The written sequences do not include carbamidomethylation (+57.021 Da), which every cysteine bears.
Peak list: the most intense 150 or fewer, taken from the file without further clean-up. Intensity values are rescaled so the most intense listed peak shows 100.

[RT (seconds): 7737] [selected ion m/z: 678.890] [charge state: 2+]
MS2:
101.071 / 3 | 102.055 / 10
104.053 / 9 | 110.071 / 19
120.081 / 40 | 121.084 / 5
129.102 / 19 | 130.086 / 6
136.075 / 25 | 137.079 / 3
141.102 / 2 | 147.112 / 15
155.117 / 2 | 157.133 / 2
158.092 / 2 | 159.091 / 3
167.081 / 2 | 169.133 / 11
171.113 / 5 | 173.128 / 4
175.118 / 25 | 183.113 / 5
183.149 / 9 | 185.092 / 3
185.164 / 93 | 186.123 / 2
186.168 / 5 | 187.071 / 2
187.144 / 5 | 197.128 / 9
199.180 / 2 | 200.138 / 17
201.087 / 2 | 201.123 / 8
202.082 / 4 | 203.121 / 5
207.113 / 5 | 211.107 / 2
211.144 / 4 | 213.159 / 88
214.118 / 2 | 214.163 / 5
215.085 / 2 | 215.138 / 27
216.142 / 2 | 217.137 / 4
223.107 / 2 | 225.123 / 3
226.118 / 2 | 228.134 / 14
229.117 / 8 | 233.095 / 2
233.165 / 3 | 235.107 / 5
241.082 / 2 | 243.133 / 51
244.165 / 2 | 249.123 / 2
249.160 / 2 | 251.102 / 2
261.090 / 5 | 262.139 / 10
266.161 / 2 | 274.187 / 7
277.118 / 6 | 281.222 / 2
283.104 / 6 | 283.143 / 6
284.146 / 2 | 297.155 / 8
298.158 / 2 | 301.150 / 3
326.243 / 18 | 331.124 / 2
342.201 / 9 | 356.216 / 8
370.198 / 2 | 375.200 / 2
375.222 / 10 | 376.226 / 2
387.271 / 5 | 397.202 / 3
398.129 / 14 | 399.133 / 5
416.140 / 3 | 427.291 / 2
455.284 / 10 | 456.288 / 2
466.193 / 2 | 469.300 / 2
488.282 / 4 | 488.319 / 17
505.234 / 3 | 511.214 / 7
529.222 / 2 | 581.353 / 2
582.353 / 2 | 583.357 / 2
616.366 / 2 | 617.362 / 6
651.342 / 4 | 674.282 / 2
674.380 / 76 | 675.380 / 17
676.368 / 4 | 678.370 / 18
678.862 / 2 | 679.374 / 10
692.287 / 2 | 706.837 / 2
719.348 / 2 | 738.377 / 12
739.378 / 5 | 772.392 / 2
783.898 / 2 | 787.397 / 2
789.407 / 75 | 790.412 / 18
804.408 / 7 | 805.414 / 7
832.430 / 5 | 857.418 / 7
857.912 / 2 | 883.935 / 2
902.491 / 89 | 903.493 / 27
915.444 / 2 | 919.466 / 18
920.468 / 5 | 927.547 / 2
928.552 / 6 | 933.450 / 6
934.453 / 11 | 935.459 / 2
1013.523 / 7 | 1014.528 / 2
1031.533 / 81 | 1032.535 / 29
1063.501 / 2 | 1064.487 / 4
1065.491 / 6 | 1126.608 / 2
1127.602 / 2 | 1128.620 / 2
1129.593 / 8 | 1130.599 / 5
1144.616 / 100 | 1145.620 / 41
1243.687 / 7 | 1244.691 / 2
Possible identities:
#1 LVLELDGETIVR (near certain)
Explained intensity: 63%
Cleavages seen: 11 of 11
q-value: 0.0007
Neutral mass: 1355.765 Da
Residues whose order the peaks leave open: none
Marked peaks: 102.055 immonium E, 158.092 y1-NH3, 175.118 y1, 185.164 a2, 186.168 a2 13C, 187.071 GE internal, 187.144 TI-CO internal, 197.128 TI-H2O internal, 201.123 LD-CO internal, 213.159 b2, 214.163 b2 13C, 215.138 TI internal, 216.142 TI internal 13C, 225.123 LE-H2O internal, 229.117 LD internal, 243.133 LE internal, 274.187 y2, 326.243 b3, 342.201 VLE internal, 356.216 LEL internal, 387.271 y3, 427.291 a4, 455.284 b4, 456.288 b4 13C, 488.319 y4, 617.362 y5, 674.380 y6, 675.380 y6 13C, 789.407 y7, 790.412 y7 13C, 902.491 y8, 903.493 y8 13C, 1013.523 y9-H2O, 1014.528 y9-H2O 13C, 1031.533 y9, 1032.535 y9 13C, 1126.608 y10-H2O, 1127.602 y10-H2O 13C, 1144.616 y10, 1145.620 y10 13C, 1243.687 y11, 1244.691 y11 13C

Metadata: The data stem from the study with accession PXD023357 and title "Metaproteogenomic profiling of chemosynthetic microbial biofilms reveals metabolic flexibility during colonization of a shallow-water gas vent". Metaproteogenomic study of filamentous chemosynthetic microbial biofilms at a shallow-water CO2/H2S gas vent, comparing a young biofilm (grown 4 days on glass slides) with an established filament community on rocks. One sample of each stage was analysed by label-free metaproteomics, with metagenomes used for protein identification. Experimental condition: organism: microbial mat metagenome (Epsilon- and Gammaproteobacteria); material: filamentous microbial biofilm; setting: shallow-water marine gas vent, about 3 m depth; extract: total protein, Laemmli buffer and urea, in-gel trypsin digest; method: label-free nanoLC-MS/MS, C18, Q Exactive HF, data-dependent acquisition. Protein cleavage by trypsin.